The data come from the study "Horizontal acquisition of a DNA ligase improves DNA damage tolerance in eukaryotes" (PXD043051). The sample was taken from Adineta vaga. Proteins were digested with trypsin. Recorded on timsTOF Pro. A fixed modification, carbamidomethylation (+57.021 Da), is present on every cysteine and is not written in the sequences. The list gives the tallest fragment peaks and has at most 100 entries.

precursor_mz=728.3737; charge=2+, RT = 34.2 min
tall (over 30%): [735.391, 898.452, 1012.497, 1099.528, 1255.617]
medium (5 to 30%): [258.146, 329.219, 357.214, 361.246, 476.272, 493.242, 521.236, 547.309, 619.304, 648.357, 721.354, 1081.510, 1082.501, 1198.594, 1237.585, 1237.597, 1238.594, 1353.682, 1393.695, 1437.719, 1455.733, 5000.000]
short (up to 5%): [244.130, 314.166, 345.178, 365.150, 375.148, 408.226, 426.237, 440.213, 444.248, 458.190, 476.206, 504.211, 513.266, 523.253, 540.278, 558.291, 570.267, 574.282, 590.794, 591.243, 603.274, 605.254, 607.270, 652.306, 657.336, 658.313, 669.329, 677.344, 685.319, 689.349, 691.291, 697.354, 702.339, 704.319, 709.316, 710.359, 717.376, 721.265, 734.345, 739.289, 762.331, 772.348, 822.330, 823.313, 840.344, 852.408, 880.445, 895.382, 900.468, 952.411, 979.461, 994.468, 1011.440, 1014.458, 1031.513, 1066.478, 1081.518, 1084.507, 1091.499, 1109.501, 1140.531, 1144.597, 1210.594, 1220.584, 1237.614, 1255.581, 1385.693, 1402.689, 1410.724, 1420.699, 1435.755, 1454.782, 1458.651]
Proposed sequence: TVGVSNYSTADTIK
ID confidence: 0.99
Close rivals: n/a
Formula: C62H102N16O24; Calculated mass: 1454.7253 Da; Backbone bonds with an ion: 10 of 13; Observed mass: 1454.733 Da; Order not fixed by the main ion series: T1-V2, T12-K14
Assigned peaks:
| m/z | ion |
|---|---|
| 244.130 | internal GVS |
| 258.146 | b3 |
| 329.219 | a4 |
| 357.214 | b4 |
| 361.246 | y3 |
| 375.148 | internal STAD |
| 426.237 | b5-H2O |
| 444.248 | b5 |
| 476.272 | y4 |
| 540.278 | b6-H2O |
| 547.309 | y5 |
| 558.291 | b6 |
| 590.794 | y11-H2O++ |
| 619.304 | y12-H2O++ |
| 648.357 | y6 |
| 669.329 | y13-NH3++ |
| 704.319 | b7-NH3 |
| 717.376 | y7-H2O |
| 721.354 | b7 |
| 735.391 | y7 |
| 880.445 | y8-H2O |
| 898.452 | y8 |
| 1012.497 | y9 |
| 1081.518 | y10-H2O |
| 1082.501 | y10-NH3 |
| 1099.528 | y10 |
| 1198.594 | y11 |
| 1237.614 | y12-H2O |
| 1238.594 | y12-NH3 |
| 1255.617 | y12 |
| 1455.733 | prec |